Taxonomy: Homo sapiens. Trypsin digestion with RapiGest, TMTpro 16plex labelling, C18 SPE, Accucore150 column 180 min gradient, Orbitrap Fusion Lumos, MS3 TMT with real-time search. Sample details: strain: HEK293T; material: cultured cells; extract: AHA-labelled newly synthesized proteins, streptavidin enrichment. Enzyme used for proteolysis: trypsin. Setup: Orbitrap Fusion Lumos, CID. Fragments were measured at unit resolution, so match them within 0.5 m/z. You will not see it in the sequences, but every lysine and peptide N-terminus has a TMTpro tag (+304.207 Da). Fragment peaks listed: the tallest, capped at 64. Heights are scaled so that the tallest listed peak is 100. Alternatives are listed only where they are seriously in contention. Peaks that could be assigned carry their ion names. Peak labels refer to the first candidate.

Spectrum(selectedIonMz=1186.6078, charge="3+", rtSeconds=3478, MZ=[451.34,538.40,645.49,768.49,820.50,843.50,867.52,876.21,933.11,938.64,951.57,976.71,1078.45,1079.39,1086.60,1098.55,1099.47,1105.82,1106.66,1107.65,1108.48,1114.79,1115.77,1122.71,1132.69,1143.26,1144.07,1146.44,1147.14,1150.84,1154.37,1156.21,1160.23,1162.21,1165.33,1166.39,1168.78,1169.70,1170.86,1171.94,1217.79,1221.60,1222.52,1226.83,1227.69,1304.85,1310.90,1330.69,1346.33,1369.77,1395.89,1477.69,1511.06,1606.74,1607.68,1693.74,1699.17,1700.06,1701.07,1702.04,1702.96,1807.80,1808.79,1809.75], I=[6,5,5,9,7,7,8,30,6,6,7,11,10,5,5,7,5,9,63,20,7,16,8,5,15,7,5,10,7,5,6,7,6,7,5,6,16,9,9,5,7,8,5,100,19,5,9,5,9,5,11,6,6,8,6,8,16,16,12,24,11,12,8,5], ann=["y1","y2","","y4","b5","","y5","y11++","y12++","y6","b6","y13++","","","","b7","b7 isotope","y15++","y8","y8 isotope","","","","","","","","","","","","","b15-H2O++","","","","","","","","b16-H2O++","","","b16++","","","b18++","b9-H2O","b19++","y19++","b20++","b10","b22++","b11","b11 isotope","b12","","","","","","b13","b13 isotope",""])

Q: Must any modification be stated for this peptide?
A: Negative.

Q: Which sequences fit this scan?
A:
1. GEVTEMFSYEESNPKDPAAVTESK, high